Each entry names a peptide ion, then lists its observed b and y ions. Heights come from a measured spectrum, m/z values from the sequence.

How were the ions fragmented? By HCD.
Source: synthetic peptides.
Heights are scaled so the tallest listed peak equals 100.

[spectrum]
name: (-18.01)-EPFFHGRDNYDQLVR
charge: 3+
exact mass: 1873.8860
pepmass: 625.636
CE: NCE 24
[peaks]
add_peak(175.119, 15) [y1]  add_peak(209.092, 5) [b2]  add_peak(356.160, 3) [b3]  add_peak(387.271, 3) [y3]
add_peak(397.214, 3) [y6(2+)]  add_peak(427.209, 3) [b7(2+)]  add_peak(484.722, 8) [b8(2+)]  add_peak(515.330, 17) [y4]
add_peak(541.744, 8) [b9(2+)]  add_peak(589.799, 7) [y9(2+)]  add_peak(618.310, 100) [y10(2+)]  add_peak(623.275, 11) [b10(2+)]
add_peak(630.357, 13) [y5]  add_peak(640.288, 23) [b5]  add_peak(680.789, 25) [b11(2+)]  add_peak(686.839, 66) [y11(2+)]
add_peak(744.818, 7) [b12(2+)]  add_peak(760.374, 7) [y12(2+)]  add_peak(801.360, 10) [b13(2+)]  add_peak(833.908, 9) [y13(2+)]
add_peak(850.894, 3) [b14(2+)]  add_peak(907.463, 4) [y7]

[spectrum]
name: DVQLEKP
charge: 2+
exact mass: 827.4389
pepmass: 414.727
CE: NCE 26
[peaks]
add_peak(116.071, 93) [y1]  add_peak(215.103, 67) [b2]  add_peak(244.166, 53) [y2]  add_peak(307.679, 20) [y5(2+)]
add_peak(343.161, 57) [b3]  add_peak(357.213, 3) [y6(2+)]  add_peak(373.208, 20) [y3]  add_peak(456.245, 17) [b4]
add_peak(486.292, 67) [y4]  add_peak(585.288, 10) [b5]  add_peak(614.351, 100) [y5]

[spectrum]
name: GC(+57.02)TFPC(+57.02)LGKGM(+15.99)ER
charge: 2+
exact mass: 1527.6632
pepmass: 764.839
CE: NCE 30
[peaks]
add_peak(175.119, 7) [y1]  add_peak(218.059, 21) [b2]  add_peak(304.162, 3) [y2]  add_peak(319.107, 37) [b3]
add_peak(466.175, 3) [b4]  add_peak(483.728, 6) [y8(2+)]  add_peak(508.218, 11) [y4]  add_peak(532.255, 73) [y9(2+)]
add_peak(605.789, 20) [y10(2+)]  add_peak(636.313, 4) [y5]  add_peak(656.313, 10) [y11(2+)]  add_peak(693.335, 24) [y6]
add_peak(736.328, 3) [y12(2+)]  add_peak(806.419, 10) [y7]  add_peak(966.450, 10) [y8]  add_peak(1063.502, 100) [y9]
add_peak(1210.571, 7) [y10]  add_peak(1311.618, 4) [y11]

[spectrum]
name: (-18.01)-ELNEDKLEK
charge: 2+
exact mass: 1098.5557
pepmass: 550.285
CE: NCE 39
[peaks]
add_peak(147.113, 100) [y1]  add_peak(225.123, 38) [b2]  add_peak(276.155, 49) [y2]  add_peak(316.684, 3) [y5(2+)]
add_peak(339.166, 77) [b3]  add_peak(356.169, 2) [b6(2+)]  add_peak(381.206, 5) [y6(2+)]  add_peak(389.239, 59) [y3]
add_peak(438.227, 14) [y7(2+)]  add_peak(494.769, 2) [y8(2+)]  add_peak(517.334, 29) [y4]  add_peak(583.236, 11) [b5]
add_peak(632.361, 43) [y5]  add_peak(711.331, 5) [b6]  add_peak(761.404, 26) [y6]  add_peak(824.415, 23) [b7]
add_peak(875.447, 14) [y7]  add_peak(953.457, 8) [b8]

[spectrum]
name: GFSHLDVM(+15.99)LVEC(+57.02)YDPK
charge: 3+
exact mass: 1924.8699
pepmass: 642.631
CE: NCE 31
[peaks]
add_peak(147.113, 7) [y1]  add_peak(205.097, 1) [b2]  add_peak(244.166, 100) [y2]  add_peak(359.193, 6) [y3]
add_peak(378.687, 5) [b7(2+)]  add_peak(429.188, 4) [b4]  add_peak(452.205, 26) [b8(2+)]  add_peak(508.747, 5) [b9(2+)]
add_peak(522.256, 4) [y4]  add_peak(542.272, 5) [b5]  add_peak(657.299, 17) [b6]  add_peak(682.286, 19) [y5]
add_peak(756.367, 43) [b7]  add_peak(811.329, 62) [y6]  add_peak(903.403, 52) [b8]  add_peak(910.398, 27) [y7]
add_peak(1016.487, 27) [b9]  add_peak(1023.482, 14) [y8]  add_peak(1115.555, 3) [b10]

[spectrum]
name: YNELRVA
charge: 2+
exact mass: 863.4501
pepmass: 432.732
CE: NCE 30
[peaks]
add_peak(189.123, 7) [y2]  add_peak(278.114, 31) [b2]  add_peak(338.674, 4) [b5(2+)]  add_peak(345.224, 35) [y3]
add_peak(351.201, 1) [y6(2+)]  add_peak(407.156, 6) [b3]  add_peak(458.309, 53) [y4]  add_peak(587.351, 100) [y5]
add_peak(676.341, 6) [b5]  add_peak(701.394, 98) [y6]

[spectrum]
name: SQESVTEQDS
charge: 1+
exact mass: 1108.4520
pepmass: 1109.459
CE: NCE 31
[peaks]
add_peak(106.050, 5) [y1]  add_peak(216.098, 100) [b2]  add_peak(221.077, 9) [y2]  add_peak(345.140, 82) [b3]
add_peak(349.135, 59) [y3]  add_peak(432.173, 42) [b4]  add_peak(478.178, 15) [y4]  add_peak(531.241, 18) [b5]
add_peak(579.226, 35) [y5]  add_peak(632.289, 26) [b6]  add_peak(761.331, 16) [b7]  add_peak(889.390, 12) [b8]